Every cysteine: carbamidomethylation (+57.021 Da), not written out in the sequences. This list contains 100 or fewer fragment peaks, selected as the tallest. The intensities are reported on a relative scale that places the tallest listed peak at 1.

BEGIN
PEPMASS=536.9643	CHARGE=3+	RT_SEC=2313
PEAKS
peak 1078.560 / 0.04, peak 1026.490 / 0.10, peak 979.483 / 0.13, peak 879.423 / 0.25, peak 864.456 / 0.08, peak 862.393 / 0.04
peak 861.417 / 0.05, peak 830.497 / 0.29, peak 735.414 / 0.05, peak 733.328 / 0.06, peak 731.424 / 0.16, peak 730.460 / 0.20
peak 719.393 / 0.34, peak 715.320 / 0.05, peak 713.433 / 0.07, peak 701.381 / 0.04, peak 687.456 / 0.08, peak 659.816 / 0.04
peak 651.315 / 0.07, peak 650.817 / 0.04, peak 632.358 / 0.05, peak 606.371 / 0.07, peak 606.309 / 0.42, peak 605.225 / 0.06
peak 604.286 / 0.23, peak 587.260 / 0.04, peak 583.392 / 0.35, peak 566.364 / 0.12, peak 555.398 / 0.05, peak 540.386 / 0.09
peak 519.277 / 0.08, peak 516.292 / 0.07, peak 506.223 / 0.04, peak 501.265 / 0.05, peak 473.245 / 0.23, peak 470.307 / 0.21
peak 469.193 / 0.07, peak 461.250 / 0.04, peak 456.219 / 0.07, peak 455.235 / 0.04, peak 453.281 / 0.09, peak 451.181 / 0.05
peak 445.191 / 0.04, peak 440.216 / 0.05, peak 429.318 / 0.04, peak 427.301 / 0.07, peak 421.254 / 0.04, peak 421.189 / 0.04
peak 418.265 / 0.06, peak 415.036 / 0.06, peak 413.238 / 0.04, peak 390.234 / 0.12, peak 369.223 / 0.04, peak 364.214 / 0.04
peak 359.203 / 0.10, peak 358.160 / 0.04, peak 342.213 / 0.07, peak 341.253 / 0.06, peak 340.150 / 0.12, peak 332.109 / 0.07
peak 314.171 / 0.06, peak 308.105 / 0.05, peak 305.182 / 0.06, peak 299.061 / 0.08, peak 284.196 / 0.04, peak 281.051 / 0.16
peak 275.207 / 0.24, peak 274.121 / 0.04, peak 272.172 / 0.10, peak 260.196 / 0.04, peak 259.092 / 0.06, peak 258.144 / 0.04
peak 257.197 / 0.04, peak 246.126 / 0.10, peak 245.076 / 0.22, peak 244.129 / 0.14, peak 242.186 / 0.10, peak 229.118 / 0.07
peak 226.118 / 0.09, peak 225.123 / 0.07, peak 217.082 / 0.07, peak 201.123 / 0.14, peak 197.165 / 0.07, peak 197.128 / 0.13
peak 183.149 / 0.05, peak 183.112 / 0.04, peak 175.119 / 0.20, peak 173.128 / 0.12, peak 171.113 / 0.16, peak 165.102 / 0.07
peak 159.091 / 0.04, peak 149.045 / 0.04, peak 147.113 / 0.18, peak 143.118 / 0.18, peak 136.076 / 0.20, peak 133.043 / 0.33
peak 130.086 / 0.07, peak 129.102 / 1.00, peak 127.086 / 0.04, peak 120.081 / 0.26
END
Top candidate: (+43.01)-KKAVLFCLSEDKK, 99%
Mods: carbamylation on the N-terminus; Chemical formula: C71H121N19O21S; Intensity explained: 45%; Backbone bonds with an ion: 9 of 12; Organism: Homo sapiens; Neutral mass: 1607.871 Da; Order taken from the database: K1-V4
Assigned peaks:
y1	147.11
y2	275.21
y3	390.23
y4	519.28
y5	606.31
y6	719.39
y7	879.42
y7²⁺	440.22
y8	1026.49
b4	470.31
b5	583.39
b6	730.46
y1-H2O	129.10
y1-NH3	130.09
y2-H2O	257.20
y4-H2O	501.27
y6-H2O	701.38
y7-H2O	861.42
y7-NH3	862.39
b4-NH3	453.28
b5-NH3	566.36
b6-NH3	713.43
a5	555.40
int. AVL	284.20
int. SED	332.11
int. LFC	421.19
int. LSED	445.19
immonium F	120.08
immonium C(cam)	133.04

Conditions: The biological source of the sample is Homo sapiens. Sample details: clinical group: histologically normal; time: fetal; material: ovary; extract: basic reversed-phase peptide fractionation; method: basic reversed-phase fractionation, LTQ Orbitrap Elite; fraction: 21. Peptides were generated by digestion with trypsin. Fragmentation was carried out by HCD.